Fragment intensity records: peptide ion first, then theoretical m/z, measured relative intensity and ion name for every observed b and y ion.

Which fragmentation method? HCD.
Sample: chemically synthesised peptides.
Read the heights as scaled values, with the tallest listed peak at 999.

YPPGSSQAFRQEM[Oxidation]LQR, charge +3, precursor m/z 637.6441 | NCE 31
175.119 26 y1
261.123 110 b2
416.262 3 y3
562.287 156 y8 2+
563.297 11 y4
597.806 7 y9 2+
661.835 8 y10 2+
705.351 12 y11 2+
748.867 26 y12 2+
777.378 103 y13 2+
804.877 4 b14 2+
820.398 3 y6
825.904 999 y14 2+
874.431 27 y15 2+

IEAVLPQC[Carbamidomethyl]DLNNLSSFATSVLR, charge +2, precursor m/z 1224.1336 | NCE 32
175.119 96 y1
243.134 357 b2
288.203 107 y2
314.171 966 b3
387.271 51 y3
413.239 724 b4
474.303 107 y4
526.324 96 b5
575.351 147 y5
646.388 174 y6
793.457 125 y7
880.489 200 y8
961.475 915 y17 2+
967.521 526 y9
1018.018 244 y18 2+
1080.605 197 y10
1194.648 197 y11
1308.691 303 y12
1421.775 220 y13
1536.802 144 y14
1696.832 215 y15
1824.891 81 y16
1921.944 999 y17

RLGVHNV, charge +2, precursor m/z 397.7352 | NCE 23
118.086 27 y1
232.129 249 y2
270.192 10 b2
282.174 823 b5 2+
327.214 14 b3
339.196 999 b6 2+
369.188 99 y3
426.282 467 b4
563.341 675 b5
638.362 15 y6
677.384 36 b6